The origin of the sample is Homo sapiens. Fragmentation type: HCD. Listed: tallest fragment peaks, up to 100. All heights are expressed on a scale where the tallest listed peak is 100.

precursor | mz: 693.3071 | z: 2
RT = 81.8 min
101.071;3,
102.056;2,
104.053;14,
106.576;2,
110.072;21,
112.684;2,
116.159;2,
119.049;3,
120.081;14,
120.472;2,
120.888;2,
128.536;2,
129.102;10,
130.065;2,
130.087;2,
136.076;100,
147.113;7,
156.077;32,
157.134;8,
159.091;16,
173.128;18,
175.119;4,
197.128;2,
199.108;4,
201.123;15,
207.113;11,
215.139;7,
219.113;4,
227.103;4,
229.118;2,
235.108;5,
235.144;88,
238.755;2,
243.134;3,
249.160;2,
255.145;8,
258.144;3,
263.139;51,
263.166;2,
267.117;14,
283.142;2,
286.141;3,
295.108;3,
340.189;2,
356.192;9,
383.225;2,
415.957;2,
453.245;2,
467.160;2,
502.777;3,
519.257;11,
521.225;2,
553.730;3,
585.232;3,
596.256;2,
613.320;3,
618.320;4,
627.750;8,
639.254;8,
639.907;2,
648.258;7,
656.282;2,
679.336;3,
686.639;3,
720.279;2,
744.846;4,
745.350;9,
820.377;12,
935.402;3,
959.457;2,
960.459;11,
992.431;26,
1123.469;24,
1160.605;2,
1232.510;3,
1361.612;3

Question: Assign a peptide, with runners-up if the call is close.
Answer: VYMGDSDVYTVH, high

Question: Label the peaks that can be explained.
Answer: y1 = 156.08; y2 = 255.15; y3 = 356.19; y4 = 519.26; y5 = 618.32; y7 = 820.38; y8 = 935.40; y9 = 992.43; y10 = 1123.47; b2 = 263.14; a2 = 235.14; internal-TV-CO = 173.13; internal-TV = 201.12; internal-YM-CO = 267.12; internal-YM = 295.11; internal-YMGD = 467.16; immonium M = 104.05; immonium H = 110.07; immonium Y = 136.08